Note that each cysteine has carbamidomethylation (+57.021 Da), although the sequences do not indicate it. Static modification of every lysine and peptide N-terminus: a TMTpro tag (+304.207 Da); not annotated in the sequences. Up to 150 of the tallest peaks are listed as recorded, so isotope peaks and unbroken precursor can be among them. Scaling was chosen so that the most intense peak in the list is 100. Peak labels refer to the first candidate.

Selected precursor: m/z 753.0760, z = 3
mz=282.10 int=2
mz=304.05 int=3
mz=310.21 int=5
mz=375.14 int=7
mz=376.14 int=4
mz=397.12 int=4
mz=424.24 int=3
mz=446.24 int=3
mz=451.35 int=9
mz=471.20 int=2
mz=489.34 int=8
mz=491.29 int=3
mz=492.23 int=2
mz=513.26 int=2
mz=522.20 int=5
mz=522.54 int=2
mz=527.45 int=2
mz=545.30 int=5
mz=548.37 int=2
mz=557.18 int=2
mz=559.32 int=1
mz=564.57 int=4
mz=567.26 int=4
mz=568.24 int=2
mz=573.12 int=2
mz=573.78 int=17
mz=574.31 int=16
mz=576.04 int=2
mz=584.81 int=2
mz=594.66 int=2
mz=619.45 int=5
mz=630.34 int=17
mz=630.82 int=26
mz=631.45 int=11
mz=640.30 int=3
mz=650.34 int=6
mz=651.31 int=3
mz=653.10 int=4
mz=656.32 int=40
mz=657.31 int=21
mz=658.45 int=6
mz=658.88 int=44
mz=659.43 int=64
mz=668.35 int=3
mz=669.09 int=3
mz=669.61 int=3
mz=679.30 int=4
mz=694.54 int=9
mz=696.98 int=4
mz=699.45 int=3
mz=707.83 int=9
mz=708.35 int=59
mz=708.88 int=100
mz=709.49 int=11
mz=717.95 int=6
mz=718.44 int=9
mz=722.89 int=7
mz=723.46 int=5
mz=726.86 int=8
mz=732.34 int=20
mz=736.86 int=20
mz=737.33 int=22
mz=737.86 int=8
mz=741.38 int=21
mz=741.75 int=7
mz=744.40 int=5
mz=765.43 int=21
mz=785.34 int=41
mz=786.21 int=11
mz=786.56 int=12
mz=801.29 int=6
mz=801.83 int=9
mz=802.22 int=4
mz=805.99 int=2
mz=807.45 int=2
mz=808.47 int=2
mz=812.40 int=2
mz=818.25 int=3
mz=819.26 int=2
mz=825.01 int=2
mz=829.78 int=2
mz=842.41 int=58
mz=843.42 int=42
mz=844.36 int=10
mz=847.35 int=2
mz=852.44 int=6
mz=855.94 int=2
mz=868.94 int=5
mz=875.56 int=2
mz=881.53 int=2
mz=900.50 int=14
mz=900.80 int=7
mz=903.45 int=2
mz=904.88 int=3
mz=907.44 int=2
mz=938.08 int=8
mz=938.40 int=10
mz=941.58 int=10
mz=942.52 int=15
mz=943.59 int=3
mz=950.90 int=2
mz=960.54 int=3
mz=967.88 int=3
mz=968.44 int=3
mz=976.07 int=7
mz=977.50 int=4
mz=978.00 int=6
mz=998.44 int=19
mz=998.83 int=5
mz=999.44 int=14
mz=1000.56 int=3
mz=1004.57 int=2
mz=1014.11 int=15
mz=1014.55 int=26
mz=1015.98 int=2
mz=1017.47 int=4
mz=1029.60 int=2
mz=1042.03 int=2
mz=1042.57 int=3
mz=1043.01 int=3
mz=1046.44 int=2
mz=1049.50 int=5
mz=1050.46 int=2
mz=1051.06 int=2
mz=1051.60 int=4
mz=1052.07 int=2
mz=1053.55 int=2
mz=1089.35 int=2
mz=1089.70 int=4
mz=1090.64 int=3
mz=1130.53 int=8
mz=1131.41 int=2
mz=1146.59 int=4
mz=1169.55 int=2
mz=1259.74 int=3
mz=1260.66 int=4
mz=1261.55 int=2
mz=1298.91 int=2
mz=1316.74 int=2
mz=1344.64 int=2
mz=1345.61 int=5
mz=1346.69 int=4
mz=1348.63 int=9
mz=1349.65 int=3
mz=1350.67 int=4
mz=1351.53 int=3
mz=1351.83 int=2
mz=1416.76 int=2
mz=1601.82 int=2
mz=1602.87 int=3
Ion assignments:
304.05 → y(2)
375.14 → y(3)
446.24 → y(4)
656.32 → y(6)
785.34 → y(7)
842.41 → y(8)
941.58 → y(9)
998.44 → y(10)
491.29 → b(1)
679.30 → b(3)
960.54 → b(6)
1146.59 → b(8)
573.78 → b(8)^2+
1259.74 → b(9)
630.82 → b(9)^2+
658.88 → b(10)^2+
708.88 → b(11)^2+
737.33 → b(12)^2+
801.83 → b(13)^2+
732.34 → b(4)-H2O
657.31 → y(6) isotope
786.21 → y(7) isotope
Possible sequences: {"WSTAPLEGLGVGEPLAAER": 0.99}
Modifications: only the fixed ones | Formula: C95[13C]7H162N24[15N]2O31 | Monoisotopic mass: 2256.2075 Da | Backbone bonds with an ion: 12 of 18 | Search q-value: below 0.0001 | Observed mass: 2256.206 Da | Order taken from the database: S2-T3, A4-L6, E7-G8, P14-L15, E18-R19

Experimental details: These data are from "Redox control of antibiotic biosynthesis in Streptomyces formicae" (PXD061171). The biological source of the sample is Streptomyces formicae. Sample conditions: material: whole-cell biomass; medium: SFM agar; time: 5 days growth. Cleaved with trypsin. The instrument in this experiment was Orbitrap Eclipse; ions were fragmented by CID. Fragment tolerance: 0.5 m/z.